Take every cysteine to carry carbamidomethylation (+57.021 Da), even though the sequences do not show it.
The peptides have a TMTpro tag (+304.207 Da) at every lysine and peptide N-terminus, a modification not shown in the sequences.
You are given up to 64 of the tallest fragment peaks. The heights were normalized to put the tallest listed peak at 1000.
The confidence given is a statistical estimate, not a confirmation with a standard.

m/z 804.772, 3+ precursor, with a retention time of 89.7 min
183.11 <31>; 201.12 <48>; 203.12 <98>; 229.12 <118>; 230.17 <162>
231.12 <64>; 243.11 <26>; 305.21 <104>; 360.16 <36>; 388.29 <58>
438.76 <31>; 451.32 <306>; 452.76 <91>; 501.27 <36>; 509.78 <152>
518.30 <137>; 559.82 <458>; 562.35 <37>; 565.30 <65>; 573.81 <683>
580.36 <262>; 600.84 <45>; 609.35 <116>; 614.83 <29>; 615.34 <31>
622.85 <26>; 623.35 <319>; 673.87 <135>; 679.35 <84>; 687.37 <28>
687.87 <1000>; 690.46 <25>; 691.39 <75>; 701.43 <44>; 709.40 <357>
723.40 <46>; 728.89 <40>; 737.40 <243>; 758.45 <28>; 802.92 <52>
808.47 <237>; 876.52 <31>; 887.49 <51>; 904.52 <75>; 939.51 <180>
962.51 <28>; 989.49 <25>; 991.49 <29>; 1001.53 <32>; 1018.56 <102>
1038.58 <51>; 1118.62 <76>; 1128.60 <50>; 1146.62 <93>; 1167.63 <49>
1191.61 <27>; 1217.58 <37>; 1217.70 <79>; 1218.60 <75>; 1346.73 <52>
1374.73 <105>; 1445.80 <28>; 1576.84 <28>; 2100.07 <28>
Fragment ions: 183.11 int. SI-H2O | 201.12 int. SI | 203.12 int. VM-CO | 229.12 int. VE | 231.12 int. VM | 243.11 int. NQ | 305.21 intact tag | 360.16 int. EVM | 451.32 y1 | 452.76 b6++ | 501.27 b7-NH3++ | 509.78 b7++ | 562.35 y2-H2O | 565.30 b8-NH3++ | 573.81 b8++ | 580.36 y2 | 614.83 b9-NH3++ | 615.34 b9-NH3++ iso1 | 623.35 b9++ | 679.35 b10-NH3++ | 687.87 b10++ | 691.39 y3-H2O | 701.43 b4-NH3 | 709.40 y3 | 728.89 b11-NH3++ | 737.40 b11++ | 758.45 b5-NH3 | 802.92 b12++ | 808.47 y4 | 876.52 a6 | 887.49 b6-NH3 | 904.52 b6 | 939.51 y5 | 1001.53 b7-NH3 | 1018.56 b7 | 1038.58 y6 | 1118.62 a8 | 1146.62 b8 | 1167.63 y7 | 1346.73 a10 | 1374.73 b10
Candidates:
1. RGSIGENQVEVMVEEK, probability 0.99
Mods: only the fixed ones
Elemental formula: C90[13C]14H176N24[15N]4O34S
Theoretical neutral mass: 2411.2976 Da
Explained intensity: 77%
Cleavages seen: 10 of 15
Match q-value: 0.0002
Protein: Caldesmon (CALD1, Q05682)
Taxon: Homo sapiens
Measured neutral mass: 2411.294 Da

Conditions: Source organism: Homo sapiens. Digestion was done with trypsin. Acquisition: HCD on Orbitrap Exploris 480.